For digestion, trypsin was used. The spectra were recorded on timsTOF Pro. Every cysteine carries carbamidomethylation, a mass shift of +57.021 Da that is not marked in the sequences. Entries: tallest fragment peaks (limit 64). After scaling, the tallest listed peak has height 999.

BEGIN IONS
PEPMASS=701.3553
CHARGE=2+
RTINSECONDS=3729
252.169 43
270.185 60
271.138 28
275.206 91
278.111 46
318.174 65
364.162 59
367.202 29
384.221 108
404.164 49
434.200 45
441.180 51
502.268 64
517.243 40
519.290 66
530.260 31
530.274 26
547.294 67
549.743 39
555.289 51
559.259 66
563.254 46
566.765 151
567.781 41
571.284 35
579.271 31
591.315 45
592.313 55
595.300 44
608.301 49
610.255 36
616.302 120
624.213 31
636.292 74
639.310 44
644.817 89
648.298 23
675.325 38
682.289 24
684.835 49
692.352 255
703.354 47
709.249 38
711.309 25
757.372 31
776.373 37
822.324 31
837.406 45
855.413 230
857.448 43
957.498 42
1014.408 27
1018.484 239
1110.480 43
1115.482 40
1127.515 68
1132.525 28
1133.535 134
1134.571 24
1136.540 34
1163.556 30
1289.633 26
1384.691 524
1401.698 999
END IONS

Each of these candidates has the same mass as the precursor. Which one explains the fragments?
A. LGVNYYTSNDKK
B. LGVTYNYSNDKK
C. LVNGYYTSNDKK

Candidate A.

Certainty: very high, 99%
Annotated peaks:
| m/z | ion |
|---|---|
| 1401.70 | p |
| 692.35 | y6 |
| 1018.48 | y8 |
| 855.41 | y7 |
| 566.77 | y9^2 |
| 616.30 | y10^2 |
| 384.22 | b4 |
| 275.21 | y2 |
| 644.82 | y11^2 |
| 636.29 | y11-NH3^2 |
| 1127.52 | b10 |
| 547.29 | b5 |
| 519.29 | a5 |
| 270.19 | b3 |
| 441.18 | internal NYY |
| 434.20 | internal GVNY |
| 591.32 | y5 |
| 837.41 | y7-H2O |
| 252.17 | b3-H2O |
| 1110.48 | b10-NH3 |
| 1115.48 | y9-NH3 |
| 675.33 | y6-NH3 |
| 530.26 | b5-NH3 |
| 367.20 | b4-NH3 |
| 271.14 | internal GVN |
| 1132.53 | y9 |